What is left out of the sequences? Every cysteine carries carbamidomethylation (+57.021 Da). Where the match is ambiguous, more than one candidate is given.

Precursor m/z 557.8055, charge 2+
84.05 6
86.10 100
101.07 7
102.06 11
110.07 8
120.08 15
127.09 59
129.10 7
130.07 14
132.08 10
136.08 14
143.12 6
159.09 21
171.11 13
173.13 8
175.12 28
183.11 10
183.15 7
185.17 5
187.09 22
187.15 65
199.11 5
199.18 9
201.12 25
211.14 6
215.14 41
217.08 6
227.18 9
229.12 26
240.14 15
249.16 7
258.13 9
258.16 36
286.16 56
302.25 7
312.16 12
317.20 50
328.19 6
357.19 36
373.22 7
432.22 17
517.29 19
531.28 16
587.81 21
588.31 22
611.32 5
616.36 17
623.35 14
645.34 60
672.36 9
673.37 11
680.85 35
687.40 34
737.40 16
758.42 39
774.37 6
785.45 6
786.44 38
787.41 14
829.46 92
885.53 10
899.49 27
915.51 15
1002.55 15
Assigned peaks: 175.12 y1 | 317.20 y3 | 432.22 y4 | 588.31 y6 | 645.34 y7 | 758.42 y8 | 829.46 y9 | 286.16 b2 | 357.19 b3 | 258.16 a2 | 143.12 internal LG-CO | 171.11 internal LG | 258.13 internal WA | 86.10 immonium L/I | 159.09 immonium W
Proposed sequence: VWALGGVN[Deamidated]AAR
How sure: high
Mods: deamidation on N8
Elemental formula: C50H79N15O14
Precursor error: +3.0 ppm
Cleavages seen: 7 of 10
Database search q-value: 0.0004
Measured neutral mass: 1113.596 Da
Order not fixed by the main ion series: V1-W2, G6-V7

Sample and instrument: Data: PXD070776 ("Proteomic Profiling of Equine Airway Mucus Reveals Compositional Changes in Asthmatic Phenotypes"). Organism: Equus caballus. Protein digestion was performed with trypsin. The fragmentation method was HCD, and the measurements were made on Q Exactive HF.